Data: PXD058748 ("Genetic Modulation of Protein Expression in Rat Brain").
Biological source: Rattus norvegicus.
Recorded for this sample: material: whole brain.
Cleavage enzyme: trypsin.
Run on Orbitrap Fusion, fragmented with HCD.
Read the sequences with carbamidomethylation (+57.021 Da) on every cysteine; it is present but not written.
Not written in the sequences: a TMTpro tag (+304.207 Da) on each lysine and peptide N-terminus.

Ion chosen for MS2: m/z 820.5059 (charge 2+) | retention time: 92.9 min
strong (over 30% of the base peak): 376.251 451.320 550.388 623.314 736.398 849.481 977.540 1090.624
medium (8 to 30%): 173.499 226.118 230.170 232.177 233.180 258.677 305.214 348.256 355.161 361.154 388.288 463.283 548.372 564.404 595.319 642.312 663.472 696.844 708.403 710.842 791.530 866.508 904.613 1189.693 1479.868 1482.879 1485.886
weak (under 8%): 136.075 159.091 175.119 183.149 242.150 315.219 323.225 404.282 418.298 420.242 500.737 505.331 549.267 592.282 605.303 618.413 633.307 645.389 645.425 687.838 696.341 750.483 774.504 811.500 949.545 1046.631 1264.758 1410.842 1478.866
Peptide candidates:
#1 ASCILQLVK - 0.99
Elemental formula: C61[13C]14H132N14[15N]4O19S; Monoisotopic mass: 1638.9988 Da; Precursor error: -0.9 ppm; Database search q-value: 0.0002; Protein's organism: Rattus norvegicus; Observed mass: 1638.997 Da; Order taken from the database: none
Peak annotations: 451.320 y1; 977.540 b6; 849.481 b5; 736.398 b4; 623.314 b3; 550.388 y2; 376.251 b1; 1090.624 b7; 305.214 tag ion; 663.472 y3; 708.403 a4; 348.256 a1; 904.613 y5; 791.530 y4; 1189.693 b8; 463.283 b2; 595.319 a3; 361.154 internal SCI; 949.545 a6; 242.150 internal LQ; 774.504 y4-NH3; 811.500 p-H2O++; 605.303 b3-H2O; 1264.758 y8